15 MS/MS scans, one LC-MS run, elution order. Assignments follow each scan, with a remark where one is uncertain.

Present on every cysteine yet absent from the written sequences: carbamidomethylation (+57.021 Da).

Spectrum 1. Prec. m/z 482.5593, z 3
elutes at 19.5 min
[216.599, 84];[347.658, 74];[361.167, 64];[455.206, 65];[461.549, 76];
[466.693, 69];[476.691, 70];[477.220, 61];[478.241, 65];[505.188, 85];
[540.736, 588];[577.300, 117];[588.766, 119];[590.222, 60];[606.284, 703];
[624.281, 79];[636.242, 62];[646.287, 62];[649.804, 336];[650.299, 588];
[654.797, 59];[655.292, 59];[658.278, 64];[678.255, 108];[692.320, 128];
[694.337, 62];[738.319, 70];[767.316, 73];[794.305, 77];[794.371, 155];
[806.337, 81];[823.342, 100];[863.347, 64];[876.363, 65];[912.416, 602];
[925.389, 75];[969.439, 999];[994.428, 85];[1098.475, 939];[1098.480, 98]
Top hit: FSIEGHT(-18.01)DNTGSAK
Confidence in the match: 75%
Not ruled out: FSIE(-18.01)GHTDNTGSAK, probability 10%
Protein: Thrombospondin type 3 repeat-containing protein (SAMN05444388_109118, A0A1M5S404); Protein positions: 408-421
Ion assignments (top candidate):
m/z 692.320: y_7
m/z 912.416: y_9 +HT(-18.01)
m/z 969.439: y_10 +G
m/z 1098.480: y_11 +E
m/z 606.284: y_12^2 +I
m/z 649.804: y_13^2 +S
m/z 540.736: y_11-H2O^2

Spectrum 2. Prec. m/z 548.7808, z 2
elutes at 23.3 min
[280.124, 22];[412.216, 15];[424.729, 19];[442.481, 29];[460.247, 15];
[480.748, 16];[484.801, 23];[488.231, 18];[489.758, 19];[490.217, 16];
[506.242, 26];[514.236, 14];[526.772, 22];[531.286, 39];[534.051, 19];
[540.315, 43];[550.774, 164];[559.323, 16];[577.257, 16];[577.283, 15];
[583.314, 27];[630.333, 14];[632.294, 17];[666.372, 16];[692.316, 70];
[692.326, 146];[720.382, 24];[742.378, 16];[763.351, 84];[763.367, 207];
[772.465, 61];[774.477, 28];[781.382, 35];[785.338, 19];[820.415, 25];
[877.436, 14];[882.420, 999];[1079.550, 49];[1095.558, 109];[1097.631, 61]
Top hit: none found

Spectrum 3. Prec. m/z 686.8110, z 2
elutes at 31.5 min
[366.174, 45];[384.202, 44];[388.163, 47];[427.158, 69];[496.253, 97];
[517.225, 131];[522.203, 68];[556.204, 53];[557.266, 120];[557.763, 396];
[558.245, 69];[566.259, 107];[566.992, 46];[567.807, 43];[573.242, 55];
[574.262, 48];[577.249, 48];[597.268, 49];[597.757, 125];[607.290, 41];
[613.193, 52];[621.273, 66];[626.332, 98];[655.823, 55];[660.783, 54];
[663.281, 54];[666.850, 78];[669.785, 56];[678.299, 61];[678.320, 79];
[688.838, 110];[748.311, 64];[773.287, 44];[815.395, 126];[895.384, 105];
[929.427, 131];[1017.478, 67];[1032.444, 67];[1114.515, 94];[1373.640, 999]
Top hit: GSNPSNYNDYIK at M+1
Confidence in the match: 70%
Not ruled out: GSN(+0.98)PSNYNDYIK, probability 10%
Ion assignments (top candidate):
m/z 815.395: y_6
m/z 929.427: y_7 +N
m/z 557.266: y_9^2 +PS
m/z 557.763: y_9^2 M+1

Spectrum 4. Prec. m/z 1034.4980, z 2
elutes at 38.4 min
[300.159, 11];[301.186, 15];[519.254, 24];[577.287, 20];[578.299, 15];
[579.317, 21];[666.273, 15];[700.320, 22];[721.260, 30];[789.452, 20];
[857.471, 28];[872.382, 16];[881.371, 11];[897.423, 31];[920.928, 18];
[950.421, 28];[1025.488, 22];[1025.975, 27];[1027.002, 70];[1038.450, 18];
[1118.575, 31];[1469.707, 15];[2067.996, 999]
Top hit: INAN(+0.98)ANTSYSNAGLVSNTAGK
Confidence in the match: 35%
Not ruled out: INANAN(+0.98)TSYSNAGLVSNTAGK, probability 25%; IN(+0.98)ANANTSYSNAGLVSNTAGK, probability 25%
Protein: Ribonucleoside-triphosphate reductase class III catalytic subunit (SAMN05444388_11233, A0A1M5TTG1); Protein positions: 119-139
Ion assignments (top candidate):
m/z 577.287: y_6
m/z 789.452: y_8 +LV
m/z 1118.575: y_12
m/z 1469.707: y_15 +TSY
m/z 920.928: y_19^2
m/z 700.320: b_7
m/z 950.421: b_9 +SY
m/z 1025.488: precursor-H2O^2
m/z 1025.975: precursor-NH3^2

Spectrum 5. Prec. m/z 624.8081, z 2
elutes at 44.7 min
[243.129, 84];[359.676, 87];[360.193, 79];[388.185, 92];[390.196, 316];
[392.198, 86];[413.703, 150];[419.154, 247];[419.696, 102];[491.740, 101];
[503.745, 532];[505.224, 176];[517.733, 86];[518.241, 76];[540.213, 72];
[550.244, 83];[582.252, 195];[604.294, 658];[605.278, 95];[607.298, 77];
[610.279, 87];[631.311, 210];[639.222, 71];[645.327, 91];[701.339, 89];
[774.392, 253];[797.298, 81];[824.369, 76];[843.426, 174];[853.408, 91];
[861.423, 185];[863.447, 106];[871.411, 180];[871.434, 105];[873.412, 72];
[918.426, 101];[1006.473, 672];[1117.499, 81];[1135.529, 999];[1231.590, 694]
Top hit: LEYS(-18.01)GLVDGDAK
Confidence in the match: 75%
Not ruled out: none in contention
Ion assignments:
m/z 390.196: y_4
m/z 505.224: y_5 +D
m/z 604.294: y_6 +V
m/z 774.392: y_8 +GL
m/z 843.426: y_9 +S(-18.01)
m/z 1006.473: y_10 +Y
m/z 503.745: y_10^2
m/z 1135.529: y_11 +E
m/z 645.327: b_6
m/z 413.703: y_9-NH3^2
m/z 1117.499: y_11-H2O
m/z 388.185: b_3-H2O
m/z 419.154: internal-EYS(-18.01)G

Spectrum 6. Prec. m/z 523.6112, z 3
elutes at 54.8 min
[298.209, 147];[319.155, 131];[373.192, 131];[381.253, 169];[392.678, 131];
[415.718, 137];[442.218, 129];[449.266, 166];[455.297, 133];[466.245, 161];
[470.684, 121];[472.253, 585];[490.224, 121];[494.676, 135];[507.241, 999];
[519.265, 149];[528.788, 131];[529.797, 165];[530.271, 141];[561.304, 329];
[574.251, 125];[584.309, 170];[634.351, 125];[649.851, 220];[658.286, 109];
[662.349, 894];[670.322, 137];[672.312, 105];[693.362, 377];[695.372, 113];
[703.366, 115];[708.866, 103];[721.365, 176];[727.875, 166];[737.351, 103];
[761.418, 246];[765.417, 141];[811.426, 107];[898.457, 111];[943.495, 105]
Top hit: TKFDGIVSTITSN(+0.98)GK
Confidence in the match: 30%
Not ruled out: none in contention
Ion assignments:
m/z 319.155: y_3 +N(+0.98)GK
m/z 507.241: y_5 +TS
m/z 721.365: y_7 +TI
m/z 662.349: b_6
m/z 761.418: b_7 +V
m/z 703.366: y_7-H2O
m/z 415.718: b_8-H2O^2
m/z 466.245: b_9-H2O^2
m/z 634.351: a_6

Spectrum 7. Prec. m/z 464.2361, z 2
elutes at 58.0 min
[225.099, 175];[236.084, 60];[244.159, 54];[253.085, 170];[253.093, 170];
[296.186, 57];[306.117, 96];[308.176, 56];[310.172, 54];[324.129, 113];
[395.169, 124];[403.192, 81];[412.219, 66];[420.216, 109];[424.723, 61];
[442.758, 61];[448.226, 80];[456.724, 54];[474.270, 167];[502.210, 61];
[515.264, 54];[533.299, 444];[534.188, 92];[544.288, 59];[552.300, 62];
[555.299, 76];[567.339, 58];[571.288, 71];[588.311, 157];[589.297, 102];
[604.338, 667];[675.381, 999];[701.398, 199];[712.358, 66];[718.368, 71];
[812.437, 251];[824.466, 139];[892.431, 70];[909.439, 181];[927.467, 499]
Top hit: DHAALTGSR
Confidence in the match: 99%
Not ruled out: none in contention
PTMs: none; Formula: C37H62N14O14; Peptide ends: one end was not made by the enzyme
Ion assignments:
m/z 420.216: y_4
m/z 533.299: y_5 +L
m/z 604.338: y_6 +A
m/z 675.381: y_7 +A
m/z 812.437: y_8 +H
m/z 253.093: b_2 +DH
m/z 324.129: b_3 +A
m/z 395.169: b_4 +A
m/z 403.192: y_4-NH3
m/z 306.117: b_3-H2O
m/z 225.099: a_2
m/z 927.467: precursor

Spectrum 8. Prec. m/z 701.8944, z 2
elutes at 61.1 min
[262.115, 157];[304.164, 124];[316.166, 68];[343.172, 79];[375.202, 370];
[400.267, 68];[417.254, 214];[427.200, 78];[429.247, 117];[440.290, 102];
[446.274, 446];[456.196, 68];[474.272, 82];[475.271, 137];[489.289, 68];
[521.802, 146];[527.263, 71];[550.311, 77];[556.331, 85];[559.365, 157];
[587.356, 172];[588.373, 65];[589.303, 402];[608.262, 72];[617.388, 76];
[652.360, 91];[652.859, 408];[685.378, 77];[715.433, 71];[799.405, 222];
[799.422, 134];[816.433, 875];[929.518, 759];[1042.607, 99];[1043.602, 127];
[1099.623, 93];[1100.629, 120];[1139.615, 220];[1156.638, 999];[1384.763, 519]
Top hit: VFGGLINLGDNKR
Confidence in the match: 99%
Not ruled out: none in contention
PTMs: none; Formula: C62H103N19O18; Protein: Hypothetical lipoprotein (Fjoh_0823, A5FLQ8); Protein positions: 433-445; Peptide ends: one end was not made by the enzyme
Ion assignments:
m/z 417.254: y_3 +NKR
m/z 589.303: y_5 +GD
m/z 816.433: y_7 +NL
m/z 929.518: y_8 +I
m/z 1042.607: y_9 +L
m/z 521.802: y_9^2
m/z 1099.623: y_10 +G
m/z 550.311: y_10^2
m/z 1156.638: y_11 +G
m/z 652.360: y_12^2 +F
m/z 304.164: b_3 +VFG
m/z 474.272: b_5 +GL
m/z 587.356: b_6 +I
m/z 799.405: y_7-NH3
m/z 1139.615: y_11-NH3
m/z 343.172: b_4-H2O
m/z 446.274: a_5
m/z 559.365: a_6
m/z 375.202: internal-FGGL
m/z 1043.602: y_9 M+1
m/z 1100.629: y_10 M+1

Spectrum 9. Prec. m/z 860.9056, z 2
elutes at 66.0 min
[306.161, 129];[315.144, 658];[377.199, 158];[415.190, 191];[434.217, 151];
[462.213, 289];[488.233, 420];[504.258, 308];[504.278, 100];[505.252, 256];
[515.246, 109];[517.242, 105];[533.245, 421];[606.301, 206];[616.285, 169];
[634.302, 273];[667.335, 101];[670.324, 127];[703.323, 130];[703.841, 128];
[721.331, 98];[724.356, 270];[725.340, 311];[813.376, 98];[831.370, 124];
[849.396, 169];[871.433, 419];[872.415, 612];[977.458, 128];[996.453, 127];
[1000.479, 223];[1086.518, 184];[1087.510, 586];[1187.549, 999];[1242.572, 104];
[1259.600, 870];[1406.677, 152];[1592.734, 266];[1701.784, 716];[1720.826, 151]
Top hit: GAWFATSQFGYQQ(+0.98)TK
Confidence in the match: 85%
Not ruled out: none in contention
PTMs: deamidation on Q13; Formula: C80H109N19O24
Ion assignments:
m/z 377.199: y_3 +Q(+0.98)TK
m/z 505.252: y_4 +Q
m/z 725.340: y_6 +GY
m/z 872.415: y_7 +F
m/z 1000.479: y_8 +Q
m/z 1087.510: y_9 +S
m/z 1259.600: y_11 +AT
m/z 1406.677: y_12 +F
m/z 703.841: y_12^2
m/z 1592.734: y_13 +W
m/z 315.144: b_3 +GAW
m/z 462.213: b_4 +F
m/z 533.245: b_5 +A
m/z 634.302: b_6 +T
m/z 721.331: b_7 +S
m/z 849.396: b_8 +Q
m/z 996.453: b_9 +F
m/z 488.233: y_4-NH3
m/z 1242.572: y_11-NH3
m/z 515.246: b_5-H2O
m/z 616.285: b_6-H2O
m/z 703.323: b_7-H2O
m/z 831.370: b_8-H2O
m/z 434.217: a_4
m/z 606.301: a_6

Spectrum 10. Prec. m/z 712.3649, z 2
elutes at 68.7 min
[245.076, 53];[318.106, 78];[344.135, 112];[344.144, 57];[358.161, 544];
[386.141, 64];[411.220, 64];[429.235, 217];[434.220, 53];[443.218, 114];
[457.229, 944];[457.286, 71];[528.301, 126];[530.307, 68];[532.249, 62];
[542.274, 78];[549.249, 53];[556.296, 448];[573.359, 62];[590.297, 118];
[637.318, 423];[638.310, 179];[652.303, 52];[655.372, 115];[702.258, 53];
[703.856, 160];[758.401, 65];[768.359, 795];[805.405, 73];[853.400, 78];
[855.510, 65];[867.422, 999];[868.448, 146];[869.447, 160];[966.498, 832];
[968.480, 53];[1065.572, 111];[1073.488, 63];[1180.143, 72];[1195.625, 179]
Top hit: LDEVVVMGFASQK at M+1
Confidence in the match: 90%
Not ruled out: none in contention
PTMs: none; Formula: C63H103N15O20S; Protein: SusC-like TonB-dependent receptor (Fjoh_4814, A5FAF5); Protein positions: 100-112
Ion assignments:
m/z 637.318: y_6
m/z 768.359: y_7 +M
m/z 434.220: y_8^2 +V
m/z 966.498: y_9 +V
m/z 1065.572: y_10 +V
m/z 358.161: b_3 +LDE
m/z 457.229: b_4 +V
m/z 556.296: b_5 +V
m/z 655.372: b_6 +V
m/z 429.235: a_4
m/z 528.301: a_5
m/z 245.076: internal-DE
m/z 344.144: internal-DEV

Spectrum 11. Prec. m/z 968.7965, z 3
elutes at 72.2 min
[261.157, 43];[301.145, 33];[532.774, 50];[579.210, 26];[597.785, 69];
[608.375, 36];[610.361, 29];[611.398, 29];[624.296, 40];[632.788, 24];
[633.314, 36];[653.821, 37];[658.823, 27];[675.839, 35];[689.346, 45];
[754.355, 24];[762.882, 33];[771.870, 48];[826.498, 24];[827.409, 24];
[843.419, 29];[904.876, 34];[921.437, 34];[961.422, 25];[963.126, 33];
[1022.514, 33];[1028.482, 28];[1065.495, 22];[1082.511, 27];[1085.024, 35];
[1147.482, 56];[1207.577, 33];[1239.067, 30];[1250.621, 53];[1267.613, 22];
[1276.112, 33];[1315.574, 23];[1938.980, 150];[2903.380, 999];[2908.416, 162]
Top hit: ANIGHIENDTQALFEADYYQTFSKK at M+1
Confidence in the match: 80%
Not ruled out: none in contention
Ion assignments:
m/z 610.361: y_5
m/z 532.774: y_8^2 +YYQ
m/z 1250.621: y_10 +AD
m/z 1085.024: y_18^2
m/z 1065.495: b_10
m/z 632.788: b_12^2 +QA
m/z 689.346: b_13^2 +L
m/z 762.882: b_14^2 +F
m/z 827.409: b_15^2 +E
m/z 624.296: b_12-NH3^2
m/z 754.355: b_14-NH3^2

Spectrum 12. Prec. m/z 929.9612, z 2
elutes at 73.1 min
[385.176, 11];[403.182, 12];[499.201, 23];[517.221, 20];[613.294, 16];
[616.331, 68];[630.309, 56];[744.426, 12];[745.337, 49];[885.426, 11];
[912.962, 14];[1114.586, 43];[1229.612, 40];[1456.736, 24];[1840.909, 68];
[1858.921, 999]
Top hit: STVDNIDWPSKPGLSDK
Confidence in the match: 90%
Not ruled out: none in contention
PTMs: none; Formula: C81H127N21O29; Peptide ends: one end was not made by the enzyme
Ion assignments:
m/z 616.331: y_6
m/z 744.426: y_7 +K
m/z 1114.586: y_10 +WPS
m/z 1229.612: y_11 +D
m/z 1456.736: y_13 +NI
m/z 403.182: b_4
m/z 517.221: b_5 +N
m/z 630.309: b_6 +I
m/z 745.337: b_7 +D
m/z 385.176: b_4-H2O
m/z 1858.921: precursor

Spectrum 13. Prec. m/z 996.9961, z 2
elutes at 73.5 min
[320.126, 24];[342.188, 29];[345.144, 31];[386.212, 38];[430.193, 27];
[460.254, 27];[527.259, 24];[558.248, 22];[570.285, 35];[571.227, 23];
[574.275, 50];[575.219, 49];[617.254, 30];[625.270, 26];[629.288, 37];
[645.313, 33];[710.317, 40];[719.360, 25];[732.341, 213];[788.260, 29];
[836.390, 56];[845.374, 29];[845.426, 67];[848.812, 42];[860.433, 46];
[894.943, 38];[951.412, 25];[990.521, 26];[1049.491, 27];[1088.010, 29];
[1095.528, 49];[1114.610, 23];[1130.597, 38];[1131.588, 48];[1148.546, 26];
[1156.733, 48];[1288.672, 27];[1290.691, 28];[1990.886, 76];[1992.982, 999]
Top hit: GFANSN(+0.98)LASSVVLSAGMNPR
Confidence in the match: 50%
Not ruled out: GFAN(+0.98)SNLASSVVLSAGMNPR, probability 40%
Protein: Uncharacterized protein (SAMN05444388_11124, A0A1M5T826); Protein positions: 178-197
Ion assignments (top candidate):
m/z 386.212: y_3 +NPR
m/z 574.275: y_5 +GM
m/z 645.313: y_6 +A
m/z 732.341: y_7 +S
m/z 845.426: y_8 +L
m/z 1130.597: y_11 +SVV
m/z 1288.672: y_13 +AS
m/z 894.943: y_18^2
m/z 1049.491: b_11
m/z 1148.546: b_12 +V
m/z 845.374: b_9-H2O
m/z 1992.982: precursor
m/z 430.193: internal-NSN(+0.98)L

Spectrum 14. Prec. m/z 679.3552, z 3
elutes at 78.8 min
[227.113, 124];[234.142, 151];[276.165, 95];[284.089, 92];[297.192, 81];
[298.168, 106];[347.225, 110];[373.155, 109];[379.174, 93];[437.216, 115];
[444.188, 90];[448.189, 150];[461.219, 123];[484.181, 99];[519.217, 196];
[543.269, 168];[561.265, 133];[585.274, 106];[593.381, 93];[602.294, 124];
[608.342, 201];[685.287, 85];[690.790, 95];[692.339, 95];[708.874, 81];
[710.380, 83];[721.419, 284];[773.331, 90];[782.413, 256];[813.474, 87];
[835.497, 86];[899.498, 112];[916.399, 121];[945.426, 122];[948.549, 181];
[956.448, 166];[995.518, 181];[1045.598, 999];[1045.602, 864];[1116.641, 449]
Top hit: GGSASIFANN(+0.98)APGGIINFISK
Confidence in the match: 50%
Not ruled out: GGSASIFAN(+0.98)NAPGGIINFISK, probability 35%
Ion assignments (top candidate):
m/z 234.142: y_2 +SK
m/z 347.225: y_3 +I
m/z 608.342: y_5 +NF
m/z 721.419: y_6 +I
m/z 948.549: y_9 +GGI
m/z 1045.602: y_10 +P
m/z 1116.641: y_11 +A
m/z 708.874: y_14^2 +ANN(+0.98)
m/z 782.413: y_15^2 +F
m/z 602.294: b_7-H2O

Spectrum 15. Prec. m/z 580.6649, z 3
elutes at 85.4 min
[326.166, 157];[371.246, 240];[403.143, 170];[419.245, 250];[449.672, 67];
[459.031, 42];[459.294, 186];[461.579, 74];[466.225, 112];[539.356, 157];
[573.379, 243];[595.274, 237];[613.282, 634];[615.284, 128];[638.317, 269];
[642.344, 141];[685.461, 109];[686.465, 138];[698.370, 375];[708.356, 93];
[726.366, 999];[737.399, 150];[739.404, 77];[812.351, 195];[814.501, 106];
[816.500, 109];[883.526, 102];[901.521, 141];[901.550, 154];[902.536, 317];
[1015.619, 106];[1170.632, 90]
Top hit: PIDSAELLSEIIAQIK
Confidence in the match: 90%
Not ruled out: none in contention
PTMs: none; Formula: C78H134N18O26; Protein: Aconitase (SAMN05444388_11335, A0A1M5U7Q9); Protein positions: 23-38
Ion assignments:
m/z 459.294: y_4
m/z 685.461: y_6 +II
m/z 814.501: y_7 +E
m/z 901.521: y_8 +S
m/z 326.166: b_3 +PID
m/z 613.282: b_6 +SAE
m/z 726.366: b_7 +L
m/z 883.526: y_8-H2O
m/z 466.225: b_5-H2O
m/z 595.274: b_6-H2O
m/z 708.356: b_7-H2O
m/z 698.370: a_7
m/z 403.143: internal-DSAE

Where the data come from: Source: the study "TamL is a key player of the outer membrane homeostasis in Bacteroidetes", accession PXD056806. The analysed material came from Flavobacterium johnsoniae. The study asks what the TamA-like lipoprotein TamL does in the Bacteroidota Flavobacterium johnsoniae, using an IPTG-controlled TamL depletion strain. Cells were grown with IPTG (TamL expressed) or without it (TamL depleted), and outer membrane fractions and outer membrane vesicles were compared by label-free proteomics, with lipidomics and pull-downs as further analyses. Outer membrane or OMV proteins digested by FASP with trypsin; nanoLC (C18 Aurora 25 cm, 60 min gradient) on timsTOF Pro with DDA-PASEF. Recorded for this sample: medium: CYE medium. Proteins were proteolysed with trypsin. Instrument of acquisition: timsTOF Pro.